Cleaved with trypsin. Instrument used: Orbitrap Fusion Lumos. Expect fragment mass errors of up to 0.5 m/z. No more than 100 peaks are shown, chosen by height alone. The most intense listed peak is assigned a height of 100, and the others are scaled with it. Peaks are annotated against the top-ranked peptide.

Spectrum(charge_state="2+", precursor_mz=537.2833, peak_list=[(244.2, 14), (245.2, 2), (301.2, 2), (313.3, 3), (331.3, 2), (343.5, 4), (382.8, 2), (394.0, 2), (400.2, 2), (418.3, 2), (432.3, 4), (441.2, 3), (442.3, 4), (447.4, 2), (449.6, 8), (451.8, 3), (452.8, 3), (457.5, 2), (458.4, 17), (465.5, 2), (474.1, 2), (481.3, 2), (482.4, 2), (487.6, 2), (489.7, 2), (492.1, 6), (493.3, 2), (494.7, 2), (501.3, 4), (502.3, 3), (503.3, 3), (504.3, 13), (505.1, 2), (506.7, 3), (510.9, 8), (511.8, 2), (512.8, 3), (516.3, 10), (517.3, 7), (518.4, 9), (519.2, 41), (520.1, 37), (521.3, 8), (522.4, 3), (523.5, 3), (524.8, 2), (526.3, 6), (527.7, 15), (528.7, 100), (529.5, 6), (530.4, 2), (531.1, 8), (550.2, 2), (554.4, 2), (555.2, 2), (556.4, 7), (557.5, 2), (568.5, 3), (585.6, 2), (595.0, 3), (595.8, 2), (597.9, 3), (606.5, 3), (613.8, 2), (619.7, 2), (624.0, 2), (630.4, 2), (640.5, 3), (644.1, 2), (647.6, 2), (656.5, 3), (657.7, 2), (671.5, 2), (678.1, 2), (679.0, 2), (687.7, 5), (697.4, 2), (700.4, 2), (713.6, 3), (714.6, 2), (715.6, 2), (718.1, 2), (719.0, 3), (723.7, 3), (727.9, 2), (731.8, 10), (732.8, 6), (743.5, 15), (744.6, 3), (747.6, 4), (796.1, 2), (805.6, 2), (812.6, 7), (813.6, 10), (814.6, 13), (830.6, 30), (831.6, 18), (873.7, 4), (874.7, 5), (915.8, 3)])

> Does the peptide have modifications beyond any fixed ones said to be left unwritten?
No modification to report.

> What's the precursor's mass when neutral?
1072.552 Da, from (m/z − 1.00728) × 2.

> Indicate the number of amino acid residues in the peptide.
It has 11 residues.

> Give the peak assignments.
244.2 y2 +PK, 343.5 y3 +V, 656.5 y6 +QGQ, 743.5 y7 +S, 814.6 y8 +A, 458.4 y9^2 +T, 418.3 b5, 830.6 b9, 449.6 y9-H2O^2, 313.3 b4-H2O, 713.6 b8-H2O, 812.6 b9-H2O, 813.6 b9-NH3, 518.4 a6, 528.7 parent-H2O^2, 744.6 y7 13C, 831.6 b9 13C

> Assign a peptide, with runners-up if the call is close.
SATASQGQVPK
Probability correct: 99%

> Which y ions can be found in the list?
y2, y3, y6, y7, y8 and y9.

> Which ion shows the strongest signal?
That peak, m/z 528.7, is parent-H2O^2: the whole peptide after loss of water.

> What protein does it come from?
Protein kinase domain-containing protein (SELMODRAFT_170086, D8RDK8), residues 560 to 570.